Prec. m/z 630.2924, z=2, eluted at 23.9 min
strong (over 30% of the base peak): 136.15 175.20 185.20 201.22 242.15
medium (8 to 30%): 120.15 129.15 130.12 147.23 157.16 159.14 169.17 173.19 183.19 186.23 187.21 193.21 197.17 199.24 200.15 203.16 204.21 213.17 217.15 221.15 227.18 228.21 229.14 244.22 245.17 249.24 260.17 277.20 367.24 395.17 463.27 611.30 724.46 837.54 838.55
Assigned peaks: y1 +K 147.23, y2 +G 204.21, y3 +Y 367.24, y5 +DE 611.30, y6 +I 724.46, y7 +L 837.54, b2 +DS 203.16, b3 +G 260.17, y1-H2O 129.15, y2-NH3 187.21, b2-H2O 185.20, b3-H2O 242.15, a2 175.20, a4 395.17, Imm-Y 136.15, y7 13C 838.55
Peptide matches:
- DSGYLIDEYGK - 99%
Calculated monoisotopic mass: 1258.5717 Da
Precursor mass error: -1.2 ppm
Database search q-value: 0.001
From protein: Hexamerin 70c (Hex70c, A0A8U1C2Y4)
Residues: 341-351
Organism: Apis mellifera
Precursor neutral mass: 1258.570 Da
Termini: one end was not made by the enzyme
Order not fixed by the main ion series: D1-S2, D7-E8

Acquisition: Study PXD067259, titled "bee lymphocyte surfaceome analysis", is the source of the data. The specimen is from Apis mellifera. Recorded for this sample: material: hemocytes; extract: cell-surface tryptic shaving peptides. The digestion used trypsin. The spectra come from Orbitrap Exploris 240, and fragmentation was by HCD. Fragments were measured at unit resolution, so match them within 0.5 m/z.